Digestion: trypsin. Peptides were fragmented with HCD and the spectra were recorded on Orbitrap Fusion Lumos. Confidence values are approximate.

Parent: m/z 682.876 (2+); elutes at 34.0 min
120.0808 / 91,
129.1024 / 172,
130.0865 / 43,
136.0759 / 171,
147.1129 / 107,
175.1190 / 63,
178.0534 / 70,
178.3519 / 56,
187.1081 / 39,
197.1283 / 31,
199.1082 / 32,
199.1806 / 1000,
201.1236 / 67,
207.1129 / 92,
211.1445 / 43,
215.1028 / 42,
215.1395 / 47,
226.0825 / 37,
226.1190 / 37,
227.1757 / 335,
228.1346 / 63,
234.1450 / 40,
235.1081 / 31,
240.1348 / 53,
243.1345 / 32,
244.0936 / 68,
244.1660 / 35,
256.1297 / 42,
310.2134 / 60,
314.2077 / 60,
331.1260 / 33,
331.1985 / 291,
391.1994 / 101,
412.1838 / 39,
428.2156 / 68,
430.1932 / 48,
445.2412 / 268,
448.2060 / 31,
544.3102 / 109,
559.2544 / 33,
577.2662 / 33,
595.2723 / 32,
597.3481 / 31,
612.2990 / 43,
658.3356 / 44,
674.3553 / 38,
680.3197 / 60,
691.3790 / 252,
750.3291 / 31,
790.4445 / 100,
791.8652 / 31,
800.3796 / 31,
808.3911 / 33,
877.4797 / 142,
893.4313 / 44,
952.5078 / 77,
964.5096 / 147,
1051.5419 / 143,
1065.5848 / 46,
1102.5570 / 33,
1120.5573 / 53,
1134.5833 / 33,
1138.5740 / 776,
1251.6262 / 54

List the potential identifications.
LISSSSVFVNPSK, very high

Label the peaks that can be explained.
mz,ion
120.08,immonium F
129.10,y1-H2O
130.09,y1-NH3
147.11,y1
187.11,int. SV
199.18,a2
201.12,int. IS
227.18,b2
234.15,y2
314.21,b3
331.20,y3
428.22,y4-NH3
445.24,y4
544.31,y5
674.36,prec-NH3²⁺
691.38,y6
790.44,y7
877.48,y8
964.51,y9
1051.54,y10
1120.56,y11-H2O
1138.57,y11